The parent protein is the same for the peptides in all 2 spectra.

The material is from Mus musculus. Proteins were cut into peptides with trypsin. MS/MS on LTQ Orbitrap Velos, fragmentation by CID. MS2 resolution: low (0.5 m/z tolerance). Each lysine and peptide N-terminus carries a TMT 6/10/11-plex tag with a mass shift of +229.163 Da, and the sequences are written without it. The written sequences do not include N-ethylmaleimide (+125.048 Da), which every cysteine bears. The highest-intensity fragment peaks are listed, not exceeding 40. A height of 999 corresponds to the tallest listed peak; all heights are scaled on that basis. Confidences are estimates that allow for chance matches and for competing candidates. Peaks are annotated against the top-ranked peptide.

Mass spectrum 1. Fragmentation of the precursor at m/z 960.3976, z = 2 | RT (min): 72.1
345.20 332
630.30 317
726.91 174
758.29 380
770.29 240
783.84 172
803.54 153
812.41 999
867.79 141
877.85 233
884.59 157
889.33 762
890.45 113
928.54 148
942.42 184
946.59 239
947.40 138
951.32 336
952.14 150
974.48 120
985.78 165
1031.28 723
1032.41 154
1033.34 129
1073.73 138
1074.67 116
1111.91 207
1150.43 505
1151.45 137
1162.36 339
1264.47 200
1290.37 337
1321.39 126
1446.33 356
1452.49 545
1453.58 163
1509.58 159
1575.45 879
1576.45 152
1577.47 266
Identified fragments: b1 = 345.20, b4 = 630.30, b6 = 758.29, y9 = 770.29, b7 = 889.33, b7 isotope = 890.45, precursor-H2O++ = 951.32, y11 = 974.48, y12 = 1031.28, y12 isotope = 1032.41, b10 = 1150.43, b10 isotope = 1151.45, y13 = 1162.36, b12 = 1264.47, y15 = 1290.37, b13 = 1321.39, b14 = 1452.49, b14 isotope = 1453.58, b15 = 1509.58, y18 = 1575.45, y18 isotope = 1576.45
Best candidate: DPGMGAMGGM(+15.99)GGGMGGGMF
Match confidence: secure
Could also be: -

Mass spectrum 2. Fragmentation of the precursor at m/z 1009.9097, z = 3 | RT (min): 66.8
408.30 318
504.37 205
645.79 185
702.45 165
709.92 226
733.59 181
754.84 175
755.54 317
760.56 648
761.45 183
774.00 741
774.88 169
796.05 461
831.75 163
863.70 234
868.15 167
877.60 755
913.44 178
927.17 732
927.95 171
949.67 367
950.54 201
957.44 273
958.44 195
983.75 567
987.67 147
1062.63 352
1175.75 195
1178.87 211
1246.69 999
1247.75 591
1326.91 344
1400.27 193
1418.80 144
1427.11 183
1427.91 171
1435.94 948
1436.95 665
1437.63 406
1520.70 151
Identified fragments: y2 = 733.59, y9++ = 754.84, b8++ = 760.56, b9++ = 796.05, b10++ = 877.60, b11++ = 927.17, y4 = 949.67, y4 isotope = 950.54, b12++ = 983.75, y5 = 1062.63, y6 = 1175.75, b16++ = 1326.91, y8 = 1437.63
Best candidate: GQKCEFQDAYVLLSEKK
Match confidence: secure
Could also be: -

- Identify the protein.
  60 kDa heat shock protein, mitochondrial (Hspd1, P63038).

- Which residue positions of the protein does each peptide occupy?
  GQKCEFQDAYVLLSEKK (234-250), DPGMGAMGGMGGGMGGGMF (555-573).

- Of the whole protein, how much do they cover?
  The covered part amounts to 36 of 573 residues (6%).